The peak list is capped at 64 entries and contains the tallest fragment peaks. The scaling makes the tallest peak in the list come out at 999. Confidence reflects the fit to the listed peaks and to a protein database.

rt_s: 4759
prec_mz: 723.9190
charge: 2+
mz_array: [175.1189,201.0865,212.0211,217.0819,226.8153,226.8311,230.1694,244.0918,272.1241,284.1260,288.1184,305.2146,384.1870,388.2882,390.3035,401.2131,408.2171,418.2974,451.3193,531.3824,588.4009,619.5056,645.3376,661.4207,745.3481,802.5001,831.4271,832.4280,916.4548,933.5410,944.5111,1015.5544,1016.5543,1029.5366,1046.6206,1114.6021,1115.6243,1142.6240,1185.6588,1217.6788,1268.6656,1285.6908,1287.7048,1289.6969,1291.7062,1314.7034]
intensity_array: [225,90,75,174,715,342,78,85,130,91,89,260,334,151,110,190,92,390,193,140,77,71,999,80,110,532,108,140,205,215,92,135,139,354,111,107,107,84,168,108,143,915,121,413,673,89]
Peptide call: [+304.2071]-IIGVDMLPER
Match confidence: 99%
Matched intensity: 42%; Backbone bonds with an ion: 7 of 9; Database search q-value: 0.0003; Residues the ladder does not order: V4-D5, P8-E9
Identified fragments:
| m/z | ion |
|---|---|
| 175.1189 | y(1)+ |
| 401.2131 | y(3)+ |
| 645.3376 | y(5)+ |
| 916.4548 | y(8)+ |
| 1029.5366 | y(9)+ |
| 418.2974 | b(1)+ |
| 531.3824 | b(2)+ |
| 588.4009 | b(3)+ |
| 802.5001 | b(5)+ |
| 933.5410 | b(6)+ |
| 1046.6206 | b(7)+ |
| 384.1870 | y(3)-NH3+ |
| 390.3035 | a(1)+ |
| 272.1241 | internal GVD |
| 305.2146 | intact tag |

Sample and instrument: Digestion of the proteins employed trypsin. The mass spectrometer used for acquisition was Orbitrap Fusion Lumos.